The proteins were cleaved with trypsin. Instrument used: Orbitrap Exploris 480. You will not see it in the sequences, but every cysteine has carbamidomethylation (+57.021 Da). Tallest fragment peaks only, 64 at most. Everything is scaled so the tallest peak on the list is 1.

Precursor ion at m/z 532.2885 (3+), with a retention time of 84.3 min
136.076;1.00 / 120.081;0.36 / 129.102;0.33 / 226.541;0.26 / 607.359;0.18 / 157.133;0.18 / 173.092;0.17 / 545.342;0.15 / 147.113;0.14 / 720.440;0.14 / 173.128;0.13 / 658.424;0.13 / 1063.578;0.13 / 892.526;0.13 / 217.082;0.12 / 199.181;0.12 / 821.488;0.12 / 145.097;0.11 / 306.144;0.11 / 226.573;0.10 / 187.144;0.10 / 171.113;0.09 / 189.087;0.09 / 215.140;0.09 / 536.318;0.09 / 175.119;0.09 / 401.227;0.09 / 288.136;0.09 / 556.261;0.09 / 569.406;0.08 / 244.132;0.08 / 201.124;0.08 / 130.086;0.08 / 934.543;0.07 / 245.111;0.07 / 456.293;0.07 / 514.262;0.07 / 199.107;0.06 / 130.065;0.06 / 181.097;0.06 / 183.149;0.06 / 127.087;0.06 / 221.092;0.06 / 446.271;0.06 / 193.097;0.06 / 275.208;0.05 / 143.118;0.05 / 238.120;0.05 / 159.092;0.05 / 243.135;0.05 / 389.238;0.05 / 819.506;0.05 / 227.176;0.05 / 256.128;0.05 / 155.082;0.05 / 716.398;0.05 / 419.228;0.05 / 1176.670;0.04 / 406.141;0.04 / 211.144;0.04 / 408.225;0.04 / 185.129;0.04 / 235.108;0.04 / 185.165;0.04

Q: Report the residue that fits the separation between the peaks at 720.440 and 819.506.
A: The match is valine (V): gap 99.066, residue mass 99.068.

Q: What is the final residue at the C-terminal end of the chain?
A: K, lysine.

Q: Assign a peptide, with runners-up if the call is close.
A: YGPTIEDVLANFKK
Confidence: 99%

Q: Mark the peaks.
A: [(120.08, "imm. F"), (129.10, "y1-H2O"), (130.09, "y1-NH3"), (136.08, "imm. Y"), (147.11, "y1"), (193.10, "a2"), (221.09, "b2"), (238.12, "int(GPT-H2O)"), (256.13, "int(GPT)"), (275.21, "y2"), (514.26, "b5-H2O"), (536.32, "y4"), (556.26, "int(PTIED)"), (607.36, "y5"), (716.40, "y13++"), (720.44, "y6"), (819.51, "y7"), (934.54, "y8"), (1063.58, "y9"), (1176.67, "y10")]

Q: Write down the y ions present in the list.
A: y1, y2, y4, y5, y6, y7, y8, y9, y10 and y13.

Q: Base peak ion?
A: For m/z 136.076, the assignment is imm. Y: the immonium ion of tyrosine.

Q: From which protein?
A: DNA repair protein RecN (Ferpe_1128, H9UCI6), residues 283 to 296.